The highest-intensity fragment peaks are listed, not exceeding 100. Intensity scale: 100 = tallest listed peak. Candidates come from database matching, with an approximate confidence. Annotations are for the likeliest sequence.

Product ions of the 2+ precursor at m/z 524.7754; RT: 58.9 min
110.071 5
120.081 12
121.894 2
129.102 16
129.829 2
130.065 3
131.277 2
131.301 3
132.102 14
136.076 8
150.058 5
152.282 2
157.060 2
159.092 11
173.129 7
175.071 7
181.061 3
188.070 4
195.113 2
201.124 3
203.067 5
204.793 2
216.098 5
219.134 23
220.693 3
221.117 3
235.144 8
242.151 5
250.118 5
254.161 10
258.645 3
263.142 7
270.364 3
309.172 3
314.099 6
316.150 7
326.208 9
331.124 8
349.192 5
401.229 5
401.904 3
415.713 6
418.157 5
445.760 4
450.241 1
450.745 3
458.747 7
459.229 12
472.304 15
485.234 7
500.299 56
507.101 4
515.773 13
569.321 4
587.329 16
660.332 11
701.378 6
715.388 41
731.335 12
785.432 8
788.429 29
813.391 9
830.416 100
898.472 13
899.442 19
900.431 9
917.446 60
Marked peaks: 132.102: y1 | 219.134: y2 | 254.161: b2 | 401.229: b3 | 500.299: b4 | 587.329: b5 | 715.388: b6 | 830.416: b7 | 415.713: b7^2 | 917.446: b8 | 459.229: b8^2 | 201.124: y2-18 | 316.150: y3-18 | 569.321: b5-18 | 349.192: b6-18^2 | 813.391: b7-17 | 899.442: b8-18 | 900.431: b8-17 | 472.304: a4 | 515.773: precursor-18^2 | 175.071: int. DS-28 | 203.067: int. DS | 216.098: int. SQ | 331.124: int. SQD | 418.157: int. SQDS | 120.081: imm. F
Likeliest peptide: RPFVSQDSL 99%
Calculated monoisotopic mass: 1047.5349 Da
Share of listed intensity explained: 66%
From protein: Pleckstrin homology domain-containing family G member 1 (PLEKHG1, Q9ULL1)
Location: 782-790
Organism: Homo sapiens
Observed mass: 1047.536 Da

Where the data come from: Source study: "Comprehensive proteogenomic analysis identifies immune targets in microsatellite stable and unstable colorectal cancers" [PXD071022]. In terms of species, the sample is from Homo sapiens. Sample conditions: material: primary tumor tissue (colon); clinical group: mucinous adenocarcinoma; extract: HLA class I peptides (W6/32 immunoprecipitation). A protease was not used on the sample before the peptides were measured. Instrument = Orbitrap Ascend.